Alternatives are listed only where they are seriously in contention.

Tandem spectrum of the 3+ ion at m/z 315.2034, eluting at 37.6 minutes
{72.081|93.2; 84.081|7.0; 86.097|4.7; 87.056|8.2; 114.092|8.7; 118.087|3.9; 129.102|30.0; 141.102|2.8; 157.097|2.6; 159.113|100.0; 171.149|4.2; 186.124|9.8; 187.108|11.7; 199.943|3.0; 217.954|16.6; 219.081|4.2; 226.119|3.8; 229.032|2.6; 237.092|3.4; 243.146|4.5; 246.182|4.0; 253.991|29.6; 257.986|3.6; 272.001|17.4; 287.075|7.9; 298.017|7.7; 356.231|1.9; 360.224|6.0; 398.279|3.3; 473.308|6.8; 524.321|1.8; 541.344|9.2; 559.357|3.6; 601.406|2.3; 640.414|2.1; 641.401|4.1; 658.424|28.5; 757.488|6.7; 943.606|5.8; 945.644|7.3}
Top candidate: SVVGKINKV (0.99)
Theoretical neutral mass: 942.5862 Da | Precursor error: +2.3 ppm | Intensity explained: 70% | Backbone bonds with an ion: 7 of 8 | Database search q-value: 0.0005 | Order taken from the database: S1-V2
Peak labels: immonium V = 72.081 | immonium K-NH3 = 84.081 | immonium L/I = 86.097 | immonium N = 87.056 | y1 = 118.087 | int VG-CO = 129.102 | int VG = 157.097 | a2 = 159.113 | int GK = 186.124 | b2 = 187.108 | int NK = 243.146 | y2 = 246.182 | int KIN = 356.231 | y3 = 360.224 | int VGKI = 398.279 | y4 = 473.308 | y5 = 601.406 | y6-NH3 = 641.401 | y6 = 658.424 | y7 = 757.488

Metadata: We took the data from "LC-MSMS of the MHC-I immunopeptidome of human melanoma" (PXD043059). This one is from Homo sapiens. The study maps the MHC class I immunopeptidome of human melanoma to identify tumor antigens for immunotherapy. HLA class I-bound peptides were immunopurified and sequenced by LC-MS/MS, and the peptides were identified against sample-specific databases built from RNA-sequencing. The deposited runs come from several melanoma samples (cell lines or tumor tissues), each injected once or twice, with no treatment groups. Sample details: extract: MHC class I immunoprecipitated peptides. The peptides were analyzed without enzymatic digestion. Spectra from orbitrap.